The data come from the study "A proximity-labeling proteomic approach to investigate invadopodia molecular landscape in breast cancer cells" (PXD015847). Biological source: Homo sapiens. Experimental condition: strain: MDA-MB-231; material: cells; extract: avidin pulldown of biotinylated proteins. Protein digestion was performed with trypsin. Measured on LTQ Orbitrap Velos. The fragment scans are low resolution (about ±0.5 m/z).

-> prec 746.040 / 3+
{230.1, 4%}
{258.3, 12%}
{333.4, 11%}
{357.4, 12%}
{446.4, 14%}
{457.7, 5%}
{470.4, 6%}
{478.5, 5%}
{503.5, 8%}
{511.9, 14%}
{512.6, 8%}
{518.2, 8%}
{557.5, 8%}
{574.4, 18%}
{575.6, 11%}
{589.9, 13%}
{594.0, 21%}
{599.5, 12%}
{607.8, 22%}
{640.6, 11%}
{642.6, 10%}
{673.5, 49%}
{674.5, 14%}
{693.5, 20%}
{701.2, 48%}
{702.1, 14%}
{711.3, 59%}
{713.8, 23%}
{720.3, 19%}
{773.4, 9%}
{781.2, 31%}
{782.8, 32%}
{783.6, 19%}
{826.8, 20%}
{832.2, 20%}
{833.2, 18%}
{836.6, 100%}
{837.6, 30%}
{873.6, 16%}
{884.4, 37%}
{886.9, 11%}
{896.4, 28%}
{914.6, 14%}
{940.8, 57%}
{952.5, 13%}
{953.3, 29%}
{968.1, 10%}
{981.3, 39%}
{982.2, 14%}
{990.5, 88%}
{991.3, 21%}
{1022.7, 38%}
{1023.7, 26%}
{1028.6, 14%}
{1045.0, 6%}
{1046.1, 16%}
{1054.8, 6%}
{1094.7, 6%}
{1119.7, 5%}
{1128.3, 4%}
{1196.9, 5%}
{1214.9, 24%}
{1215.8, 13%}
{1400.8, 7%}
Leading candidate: AE(+57.02)VIDKNSGGWWYVQIGEK [moderate]; (+57.02)-AEVIDKNSGGWWYVQIGEK [very low]
The site of the modification is ambiguous.
Observed mass: 2235.098 Da
Peak annotations under the best match:
| m/z | ion |
|---|---|
| 230.1 | a2 |
| 258.3 | b2 |
| 333.4 | y3 |
| 357.4 | b3 or b6++ |
| 446.4 | y4 |
| 457.7 | b8++ |
| 470.4 | b4 |
| 511.9 | y8++ |
| 557.5 | y5-NH3 or a5 |
| 574.4 | y5 |
| 589.9 | y15+++ |
| 607.8 | b11++ |
| 673.5 | y6 |
| 674.5 | y6 13C |
| 701.2 | b12++ |
| 782.8 | b13++ |
| 826.8 | y14++ |
| 832.2 | b14++ |
| 836.6 | y7 |
| 837.6 | y7 13C |
| 884.4 | y15++ |
| 914.6 | b8 |
| 940.8 | y16++ |
| 952.5 | b16++ |
| 981.3 | b17++ |
| 990.5 | y17++ |
| 1022.7 | y8 |
| 1023.7 | y8 13C |
| 1028.6 | b10 |
| 1400.8 | b12 |